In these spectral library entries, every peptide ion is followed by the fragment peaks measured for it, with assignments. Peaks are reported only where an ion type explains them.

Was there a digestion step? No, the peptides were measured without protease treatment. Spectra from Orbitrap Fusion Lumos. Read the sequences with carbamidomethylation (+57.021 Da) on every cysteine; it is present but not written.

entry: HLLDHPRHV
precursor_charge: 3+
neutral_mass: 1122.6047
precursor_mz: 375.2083
x: [110.071, 118.086, 223.155, 225.097, 237.133, 251.149, 253.092, 254.160, 254.653, 255.143, 346.222, 366.176, 391.219, 411.244, 479.260, 491.272, 508.297, 645.357, 760.381, 869.467]
height: [999, 23, 286, 24, 30, 281, 30, 116, 59, 68, 79, 32, 64, 40, 257, 36, 550, 144, 36, 91]
annotation: ["imm H", "y(1)", "a(2)", "int(DH-CO)", "y(2)-H2O", "b(2)", "int(DH)", "int(PR)", "y(4)^2", "y(2)", "b(3)-H2O", "int(LDH)", "int(HPR)", "y(3)", "b(4)", "y(4)-NH3", "y(4)", "y(5)", "y(6)", "b(7)"]
Probability correct: 0.99

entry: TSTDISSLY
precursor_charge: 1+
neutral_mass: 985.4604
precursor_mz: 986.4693
x: [136.076, 161.092, 189.086, 270.144, 286.102, 288.154, 295.164, 304.113, 312.155, 316.149, 330.165, 387.149, 405.160, 417.197, 490.249, 500.233, 518.244, 587.266, 605.276, 674.296, 692.306]
height: [69, 127, 388, 257, 168, 63, 84, 272, 66, 79, 132, 395, 999, 153, 222, 194, 207, 98, 64, 133, 65]
annotation: ["imm Y", "a(2)", "b(2)", "int(ISS-H2O)", "int(STD-H2O)", "int(ISS)", "y(2)", "int(STD)", "int(TDI-H2O)", "int(DIS)", "int(TDI)", "b(4)-H2O", "b(4)", "int(STDI)", "a(5)", "b(5)-H2O", "b(5)", "b(6)-H2O", "b(6)", "b(7)-H2O", "b(7)"]
Probability correct: 0.99

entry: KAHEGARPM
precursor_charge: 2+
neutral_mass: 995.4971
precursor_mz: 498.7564
x: [110.071, 200.139, 209.103, 239.113, 247.110, 267.108, 319.186, 337.197, 338.145, 375.701, 403.210, 466.239, 474.248, 489.749, 490.245, 531.269, 642.298, 660.312, 733.370, 750.397, 797.370, 868.406, 996.501]
height: [65, 31, 39, 10, 36, 42, 25, 35, 13, 11, 11, 17, 16, 21, 35, 212, 12, 289, 11, 18, 921, 352, 999]
annotation: ["imm H", "b(2)", "int(AH)", "int(HE-CO)", "y(2)", "int(HE)", "b(3)-H2O", "b(3)", "int(AHE)", "b(7)^2", "y(3)", "b(4)", "y(4)", "p-H2O^2", "p-NH3^2", "y(5)", "y(6)-H2O", "y(6)", "b(7)-NH3", "b(7)", "y(7)", "y(8)", "p"]
Probability correct: 0.99

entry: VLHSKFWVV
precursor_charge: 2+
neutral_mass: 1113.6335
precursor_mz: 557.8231
x: [110.071, 118.086, 120.081, 159.091, 185.164, 213.159, 217.154, 225.097, 251.149, 258.159, 286.154, 334.154, 350.217, 353.193, 433.223, 437.249, 500.259, 549.280, 565.344, 678.395, 694.401, 712.413, 765.427, 870.498, 880.481, 884.476, 898.491, 902.486, 969.562, 979.551, 997.559, 1015.573, 1114.637]
height: [130, 51, 36, 85, 241, 76, 121, 29, 30, 48, 36, 51, 206, 29, 22, 45, 34, 36, 55, 42, 108, 125, 200, 494, 78, 129, 594, 999, 829, 47, 470, 230, 289]
annotation: ["imm H", "y(1)", "imm F", "imm W", "a(2)", "b(2)", "y(2)", "int(HS)", "int(LH)", "int(WV-CO)", "int(WV)", "int(FW)", "b(3)", "int(HSK)", "int(FWV)", "b(4)", "int(HSKF)", "int(SKFW)", "b(5)", "y(5)", "b(6)-H2O", "b(6)", "y(6)", "a(7)", "b(7)-H2O", "y(7)-H2O", "b(7)", "y(7)", "a(8)", "b(8)-H2O", "b(8)", "y(8)", "p"]
Probability correct: 0.99

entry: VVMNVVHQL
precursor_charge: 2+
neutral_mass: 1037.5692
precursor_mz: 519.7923
x: [104.053, 110.071, 132.102, 171.149, 199.144, 237.134, 242.149, 243.133, 246.090, 260.160, 266.124, 313.187, 336.202, 345.158, 365.192, 397.218, 416.231, 427.198, 444.225, 450.245, 479.259, 496.287, 543.293, 595.355, 692.373, 709.398, 779.417, 823.412, 840.437, 922.480, 939.506]
height: [53, 55, 17, 689, 327, 59, 36, 46, 81, 53, 84, 19, 20, 92, 48, 416, 21, 17, 76, 54, 18, 164, 26, 118, 50, 314, 23, 158, 999, 36, 151]
annotation: ["imm M", "imm H", "y(1)", "a(2)", "b(2)", "int(VH)", "y(2)-H2O", "y(2)-NH3", "int(MN)", "y(2)", "int(HQ)", "int(NVV)", "int(VVH)", "int(VMN)", "int(VHQ)", "y(3)", "a(4)", "b(4)-NH3", "b(4)", "int(NVVH)", "y(4)-NH3", "y(4)", "b(5)", "y(5)", "y(6)-NH3", "y(6)", "b(7)", "y(7)-NH3", "y(7)", "y(8)-NH3", "y(8)"]
Probability correct: 0.99

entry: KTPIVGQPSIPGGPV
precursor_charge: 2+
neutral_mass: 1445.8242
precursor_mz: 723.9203
x: [155.081, 212.102, 215.138, 272.159, 298.175, 309.156, 310.211, 312.189, 329.180, 426.233, 445.757, 495.291, 511.358, 521.342, 539.357, 706.422, 890.507, 908.512, 993.601, 1003.590, 1021.600, 1175.674, 1214.691, 1232.700]
height: [21, 58, 290, 117, 15, 23, 16, 18, 26, 999, 18, 63, 14, 15, 34, 38, 33, 52, 124, 168, 762, 43, 20, 145]
annotation: ["int(PG)", "int(PGG)", "y(2)", "y(3)", "int(PSI)", "int(PGGP)", "int(PIV)", "int(TPI)", "y(4)", "y(5)", "b(9)-H2O^2", "int(PIVGQ)", "a(5)", "b(5)-H2O", "b(5)", "b(7)-H2O", "b(9)-H2O", "b(9)", "a(10)", "b(10)-H2O", "b(10)", "b(12)", "b(13)-H2O", "b(13)"]
Probability correct: 0.99